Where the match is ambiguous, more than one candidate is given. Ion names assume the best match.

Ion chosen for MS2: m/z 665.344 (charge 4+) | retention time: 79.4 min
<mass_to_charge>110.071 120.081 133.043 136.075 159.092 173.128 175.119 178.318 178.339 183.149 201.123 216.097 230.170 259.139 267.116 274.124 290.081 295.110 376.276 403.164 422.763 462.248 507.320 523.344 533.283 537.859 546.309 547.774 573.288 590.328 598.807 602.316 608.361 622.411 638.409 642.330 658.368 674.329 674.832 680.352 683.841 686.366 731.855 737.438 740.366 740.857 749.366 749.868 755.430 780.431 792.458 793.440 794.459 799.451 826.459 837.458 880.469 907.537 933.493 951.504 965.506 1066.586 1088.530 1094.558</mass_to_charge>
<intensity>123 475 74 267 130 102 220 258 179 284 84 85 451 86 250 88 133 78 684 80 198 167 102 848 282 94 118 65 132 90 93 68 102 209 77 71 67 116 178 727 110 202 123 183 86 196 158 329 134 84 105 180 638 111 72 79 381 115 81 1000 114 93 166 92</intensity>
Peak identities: 951.504 -> y8 | 680.352 -> y5 | 120.081 -> imm F | 230.170 -> intact tag | 880.469 -> y7 | 533.283 -> y4 | 136.075 -> imm Y | 267.116 -> a2 | 175.119 -> y1 | 740.857 -> b11-NH3++ | 793.440 -> y6 | 462.248 -> y3 | 749.366 -> b11++ | 159.092 -> imm W | 965.506 -> b6 | 683.841 -> b10-NH3++ | 173.128 -> int SI-CO | 1094.558 -> b7 | 259.139 -> y2-NH3 | 740.366 -> b11-H2O++ | 216.097 -> int TN | 201.123 -> int SI | 780.431 -> b4 | 933.493 -> y8-H2O | 837.458 -> b5 | 295.110 -> b2 | 547.774 -> b7++
Rank 1: MYQK[TMT6plex]GQETSTNPIASIFAWTR (very high, 99%)
Modifications: a TMT 6/10/11-plex tag on K4 | Molecular formula: C116[13C]4H185N30[15N]O35S | Monoisotopic mass: 2657.3475 Da | Explained intensity: 47% | Bond coverage: 13 of 20 | Protein: Isocitrate dehydrogenase [NADP] cytoplasmic (IDH1, O75874) | Location: 318-338 | Measured neutral mass: 2657.347 Da | Residues the ladder does not order: M1-Y2, Q3-K4, T8-N11, P12-I13, W19-T20

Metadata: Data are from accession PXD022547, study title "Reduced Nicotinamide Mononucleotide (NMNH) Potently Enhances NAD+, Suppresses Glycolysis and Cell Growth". In terms of species, the sample is from Homo sapiens. Sample conditions: material: cultured cells. For digestion, trypsin was used. Instrument used: Orbitrap Fusion Lumos. Fragmentation used: HCD.